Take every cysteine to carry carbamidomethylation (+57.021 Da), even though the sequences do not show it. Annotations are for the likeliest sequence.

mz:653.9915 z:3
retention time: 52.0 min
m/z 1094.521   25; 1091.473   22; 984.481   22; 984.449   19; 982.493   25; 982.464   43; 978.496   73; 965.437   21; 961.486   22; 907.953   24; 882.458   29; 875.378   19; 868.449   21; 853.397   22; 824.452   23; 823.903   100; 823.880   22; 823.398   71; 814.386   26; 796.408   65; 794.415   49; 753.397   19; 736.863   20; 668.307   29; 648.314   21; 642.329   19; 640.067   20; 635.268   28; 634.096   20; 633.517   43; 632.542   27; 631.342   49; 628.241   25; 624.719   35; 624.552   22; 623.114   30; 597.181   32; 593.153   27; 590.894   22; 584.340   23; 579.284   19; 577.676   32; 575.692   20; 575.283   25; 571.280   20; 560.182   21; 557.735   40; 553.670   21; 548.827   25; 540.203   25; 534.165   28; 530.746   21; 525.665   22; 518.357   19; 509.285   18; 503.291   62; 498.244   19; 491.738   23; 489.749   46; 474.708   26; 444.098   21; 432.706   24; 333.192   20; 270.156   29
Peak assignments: y2 = 333.192 | y4 = 503.291 | y5 = 631.342 | y6 = 794.415 | y8 = 978.496 | y8++ = 489.749 | y14++ = 823.398 | b4 = 509.285 | b6 = 753.397 | b7 = 868.449 | b8 = 982.493 | b8++ = 491.738 | b14++ = 814.386 | y7-NH3++ = 432.706 | y8-NH3 = 961.486 | b8-NH3 = 965.437 | b10-NH3++ = 575.283 | p-NH3+++ = 648.314 | y14++ 13C = 823.903
Assignment: WKPPMIDNPSYQGIWK
Probability correct: 0.99
Molecular formula: C93H134N22O23S; Mass error: -9.5 ppm; Bond coverage: 9 of 15

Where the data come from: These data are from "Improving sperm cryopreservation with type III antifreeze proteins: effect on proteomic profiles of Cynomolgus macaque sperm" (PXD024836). Sample conditions: organism: Macaca fascicularis; material: sperm. Proteolysis: trypsin. The instrument in this experiment was timsTOF Pro.